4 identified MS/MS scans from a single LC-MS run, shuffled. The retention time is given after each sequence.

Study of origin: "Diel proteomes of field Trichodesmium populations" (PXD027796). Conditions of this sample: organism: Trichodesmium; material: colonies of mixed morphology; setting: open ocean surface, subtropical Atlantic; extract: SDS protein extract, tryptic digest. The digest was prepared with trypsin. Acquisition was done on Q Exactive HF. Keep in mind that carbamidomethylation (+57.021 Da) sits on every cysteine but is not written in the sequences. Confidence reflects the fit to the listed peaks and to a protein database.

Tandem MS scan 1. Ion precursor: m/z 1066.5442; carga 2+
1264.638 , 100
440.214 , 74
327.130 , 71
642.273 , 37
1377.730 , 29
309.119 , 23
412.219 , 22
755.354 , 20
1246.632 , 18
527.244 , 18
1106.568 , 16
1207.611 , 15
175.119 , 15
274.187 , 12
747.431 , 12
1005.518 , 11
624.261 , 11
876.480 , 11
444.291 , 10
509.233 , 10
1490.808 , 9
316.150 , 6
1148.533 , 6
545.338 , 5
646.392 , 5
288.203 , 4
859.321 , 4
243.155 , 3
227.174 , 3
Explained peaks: y1 (175.119) | int(LI) (227.174) | y2 (274.187) | b3-H2O (309.119) | int(LSD) (316.150) | b3 (327.130) | a4 (412.219) | b4 (440.214) | y4 (444.291) | b5-H2O (509.233) | b5 (527.244) | y5 (545.338) | b6-H2O (624.261) | b6 (642.273) | y6 (646.392) | y7 (747.431) | b7 (755.354) | y8 (876.480) | y9 (1005.518) | y10 (1106.568) | y11 (1207.611) | y12-H2O (1246.632) | y12 (1264.638) | y13 (1377.730) | y14 (1490.808)
Match: (-17.03)-QSQLSDLIGTTEETTTGIVR (0.99)
RT (min): 194.4

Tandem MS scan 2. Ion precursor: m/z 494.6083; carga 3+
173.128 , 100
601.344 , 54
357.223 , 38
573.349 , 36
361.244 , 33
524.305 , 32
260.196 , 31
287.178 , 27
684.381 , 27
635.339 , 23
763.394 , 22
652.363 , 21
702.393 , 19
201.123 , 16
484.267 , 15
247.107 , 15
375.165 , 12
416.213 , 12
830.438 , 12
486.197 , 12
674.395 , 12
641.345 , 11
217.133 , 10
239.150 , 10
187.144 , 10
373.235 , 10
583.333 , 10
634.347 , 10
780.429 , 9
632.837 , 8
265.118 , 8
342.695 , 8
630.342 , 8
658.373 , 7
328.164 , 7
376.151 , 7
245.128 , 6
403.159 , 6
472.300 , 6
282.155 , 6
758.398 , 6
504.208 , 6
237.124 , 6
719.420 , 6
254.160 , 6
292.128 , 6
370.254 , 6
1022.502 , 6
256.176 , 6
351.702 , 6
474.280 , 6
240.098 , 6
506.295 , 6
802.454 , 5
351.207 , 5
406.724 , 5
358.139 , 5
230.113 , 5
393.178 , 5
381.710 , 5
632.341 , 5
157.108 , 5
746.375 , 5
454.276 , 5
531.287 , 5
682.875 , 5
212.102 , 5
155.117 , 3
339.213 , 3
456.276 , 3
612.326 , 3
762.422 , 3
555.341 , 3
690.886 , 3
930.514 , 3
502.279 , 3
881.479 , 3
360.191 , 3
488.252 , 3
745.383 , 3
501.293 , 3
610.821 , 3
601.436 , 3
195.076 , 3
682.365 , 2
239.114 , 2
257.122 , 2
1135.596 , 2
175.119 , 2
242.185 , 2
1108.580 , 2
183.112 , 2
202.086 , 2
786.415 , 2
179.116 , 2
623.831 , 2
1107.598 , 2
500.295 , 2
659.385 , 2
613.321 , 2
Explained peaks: a2 (173.128) | b3^2 (179.116) | b2-H2O (183.112) | b2 (201.123) | int(TQ-H2O) (212.102) | int(PF-CO) (217.133) | int(TQ) (230.113) | int(YT-CO) (237.124) | y2-H2O (242.185) | int(PF) (245.128) | int(YT-H2O) (247.107) | int(RP) (254.160) | int(VR) (256.176) | int(QQ) (257.122) | y2 (260.196) | int(YT) (265.118) | int(QY) (292.128) | b3-H2O (339.213) | b6-H2O^2 (342.695) | b6^2 (351.702) | b3 (357.223) | y3 (361.244) | int(QYT-H2O) (375.165) | y6-H2O^2 (381.710) | int(QYT) (393.178) | b7-H2O^2 (406.724) | b4 (454.276) | int(VRPF) (500.295) | int(RPFT) (502.279) | y4-H2O (506.295) | y4 (524.305) | a5 (573.349) | b5-H2O (583.333) | b5 (601.344) | y10-H2O^2 (632.341) | y10-NH3^2 (632.837) | y5-H2O (634.347) | y5-NH3 (635.339) | y10^2 (641.345) | y5 (652.363) | a6 (674.395) | y11-NH3^2 (682.365) | b6-H2O (684.381) | y11^2 (690.886) | b6 (702.393) | y6-H2O (762.422) | y6-NH3 (763.394) | y6 (780.429) | a7 (802.454) | b7 (830.438) | y7 (881.479) | y9-H2O (1107.598) | y9-NH3 (1108.580)
Match: TVRPFTQQYTLK (0.99)
RT (min): 96.3

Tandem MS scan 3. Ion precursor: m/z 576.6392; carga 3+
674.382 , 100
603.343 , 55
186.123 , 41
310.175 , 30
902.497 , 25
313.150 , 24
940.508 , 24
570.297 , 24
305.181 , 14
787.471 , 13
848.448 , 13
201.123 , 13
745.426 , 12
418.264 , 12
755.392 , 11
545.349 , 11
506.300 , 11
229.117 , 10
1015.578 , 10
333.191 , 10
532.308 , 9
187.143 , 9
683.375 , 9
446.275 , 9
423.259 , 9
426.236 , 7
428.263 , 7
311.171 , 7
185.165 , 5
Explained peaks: int(GK) (186.123) | int(VE-CO) (201.123) | int(VE) (229.117) | y2 (310.175) | b3 (333.191) | y3 (423.259) | b4-H2O (428.263) | b4 (446.275) | b5 (545.349) | y4 (570.297) | b6 (674.382) | y5 (683.375) | b7 (745.426) | y7-CH4SO (848.448)
Match: FGKLVEAADNLM(+15.99)IYK (0.99)
RT (min): 137.2

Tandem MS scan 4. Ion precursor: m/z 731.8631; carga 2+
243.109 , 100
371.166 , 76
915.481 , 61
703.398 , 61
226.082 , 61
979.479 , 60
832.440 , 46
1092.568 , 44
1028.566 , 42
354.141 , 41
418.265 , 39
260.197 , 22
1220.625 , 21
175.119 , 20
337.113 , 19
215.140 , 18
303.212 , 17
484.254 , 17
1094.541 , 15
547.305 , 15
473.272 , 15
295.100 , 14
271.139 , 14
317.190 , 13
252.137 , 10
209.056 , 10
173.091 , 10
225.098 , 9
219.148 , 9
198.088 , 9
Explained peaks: b2-H2O (225.098) | b2-NH3 (226.082) | b2 (243.109) | y2 (260.197) | b3-NH3 (354.141) | b3 (371.166) | y4 (418.265) | b4 (484.254) | y5 (547.305) | y7 (703.398) | y8 (832.440) | y9-CH4SO (915.481) | y9 (979.479) | y10-CH4SO (1028.566) | y10 (1092.568) | y11 (1220.625)
Match: NQQIM(+15.99)EGVESALK (0.99)
RT (min): 99.6